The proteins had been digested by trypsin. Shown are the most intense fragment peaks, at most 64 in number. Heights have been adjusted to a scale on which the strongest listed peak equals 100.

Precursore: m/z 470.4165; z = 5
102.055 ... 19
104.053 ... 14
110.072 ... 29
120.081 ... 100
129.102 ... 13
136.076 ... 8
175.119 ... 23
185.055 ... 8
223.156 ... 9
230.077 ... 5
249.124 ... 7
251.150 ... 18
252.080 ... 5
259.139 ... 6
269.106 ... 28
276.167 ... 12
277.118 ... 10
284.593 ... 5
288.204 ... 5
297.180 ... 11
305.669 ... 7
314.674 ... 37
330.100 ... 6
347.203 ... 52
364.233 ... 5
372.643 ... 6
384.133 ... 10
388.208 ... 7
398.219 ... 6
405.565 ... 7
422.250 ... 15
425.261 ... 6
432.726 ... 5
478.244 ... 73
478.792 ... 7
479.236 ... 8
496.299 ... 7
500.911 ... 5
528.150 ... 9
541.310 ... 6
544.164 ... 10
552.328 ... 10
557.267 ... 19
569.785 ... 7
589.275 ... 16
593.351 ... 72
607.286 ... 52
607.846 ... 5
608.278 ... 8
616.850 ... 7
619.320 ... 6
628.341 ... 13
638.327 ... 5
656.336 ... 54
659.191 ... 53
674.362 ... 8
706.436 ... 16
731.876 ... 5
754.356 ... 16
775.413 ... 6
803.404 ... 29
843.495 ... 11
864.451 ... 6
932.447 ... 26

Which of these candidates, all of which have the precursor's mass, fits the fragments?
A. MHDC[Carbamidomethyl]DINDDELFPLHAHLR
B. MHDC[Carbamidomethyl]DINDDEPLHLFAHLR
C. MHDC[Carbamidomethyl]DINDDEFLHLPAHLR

C, sequence MHDC[Carbamidomethyl]DINDDEFLHLPAHLR. b and y ions matched to peaks: 15 for A, 13 for B and 19 for C.

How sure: very high
Fragment matches: 102.06: immonium E, 104.05: immonium M, 110.07: immonium H, 120.08: immonium F, 175.12: y1, 223.16: LH-CO internal, 230.08: ND internal, 249.12: EF-CO internal, 251.15: LH internal, 269.11: b2, 277.12: EF internal, 288.20: y2, 297.18: y5++, 330.10: b5++, 364.23: LHL internal, 384.13: b3, 398.22: FLH internal, 422.25: y7++, 425.26: y3, 478.79: y8++, 496.30: y4, 528.15: HDC[Carbamidomethyl]D internal, 544.16: b4, 552.33: y9++, 593.35: y5, 607.85: y10-H2O++, 616.85: y10++, 659.19: b5, 674.36: y11++, 706.44: y6, 731.88: y12++, 843.50: y7
Further peaks fit a co-eluting peptide: DGVREVFEMATR (3+, m/z 470.57): 276.17: y2, 347.20: y3, 478.24: y4, 557.27: b5, 607.29: y5, 656.34: b6, 754.36: y6, 803.40: b7, 932.45: b8